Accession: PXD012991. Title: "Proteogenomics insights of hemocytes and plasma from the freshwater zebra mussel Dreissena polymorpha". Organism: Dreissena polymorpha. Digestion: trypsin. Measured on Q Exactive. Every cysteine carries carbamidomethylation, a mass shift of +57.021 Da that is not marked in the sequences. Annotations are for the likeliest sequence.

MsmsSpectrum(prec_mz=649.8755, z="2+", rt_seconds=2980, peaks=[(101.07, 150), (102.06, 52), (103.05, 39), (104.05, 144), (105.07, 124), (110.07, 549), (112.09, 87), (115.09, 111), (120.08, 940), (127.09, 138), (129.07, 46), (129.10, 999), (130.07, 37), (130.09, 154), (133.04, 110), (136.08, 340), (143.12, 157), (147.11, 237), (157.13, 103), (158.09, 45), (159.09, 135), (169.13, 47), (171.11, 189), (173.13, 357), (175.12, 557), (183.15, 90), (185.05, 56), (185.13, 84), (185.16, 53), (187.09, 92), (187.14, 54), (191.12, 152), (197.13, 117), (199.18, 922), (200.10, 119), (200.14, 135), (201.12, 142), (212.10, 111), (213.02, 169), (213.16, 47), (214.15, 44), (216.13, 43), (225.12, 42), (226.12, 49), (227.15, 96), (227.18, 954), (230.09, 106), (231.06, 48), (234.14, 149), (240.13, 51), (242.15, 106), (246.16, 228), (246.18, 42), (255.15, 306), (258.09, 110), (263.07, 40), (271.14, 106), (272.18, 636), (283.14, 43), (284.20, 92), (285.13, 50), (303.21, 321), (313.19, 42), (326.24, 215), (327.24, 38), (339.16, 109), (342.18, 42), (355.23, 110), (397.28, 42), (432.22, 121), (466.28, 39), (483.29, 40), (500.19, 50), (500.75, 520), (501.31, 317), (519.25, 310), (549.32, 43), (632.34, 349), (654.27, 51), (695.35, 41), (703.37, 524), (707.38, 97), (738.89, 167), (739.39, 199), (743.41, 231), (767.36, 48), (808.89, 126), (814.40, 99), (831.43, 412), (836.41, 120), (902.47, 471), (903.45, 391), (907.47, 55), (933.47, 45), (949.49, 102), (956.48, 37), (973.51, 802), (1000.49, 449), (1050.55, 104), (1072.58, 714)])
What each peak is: 175.12 is y1 +R, 246.16 is y2 +A, 432.22 is y4 +GE, 519.25 is y5 +S, 632.34 is y6 +I, 703.37 is y7 +A, 831.43 is y8 +Q, 902.47 is y9 +A, 973.51 is y10 +A, 1072.58 is y11 +V, 227.18 is b2 +II, 326.24 is b3 +V, 397.28 is b4 +A, 158.09 is y1-NH3, 814.40 is y8-NH3, 956.48 is y10-NH3, 199.18 is a2, 242.15 is internal-VAA, 271.14 is internal-AAQ, 284.20 is internal-IVA, 313.19 is internal-QAI, 342.18 is internal-AAQA, 355.23 is internal-IVAA, 101.07 is imm Q, 102.06 is imm E, 112.09 is imm R-NH3
Proposed peptide: IIVAAQAISGEAR
Assignment confidence: 99%
Close rivals: none found
Mods: none
Monoisotopic mass: 1297.7354 Da
Precursor mass error: +0.8 ppm
Cleavages seen: 10 of 12
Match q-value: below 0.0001
Observed mass: 1297.736 Da
Order not shown by the fragments: G10-E11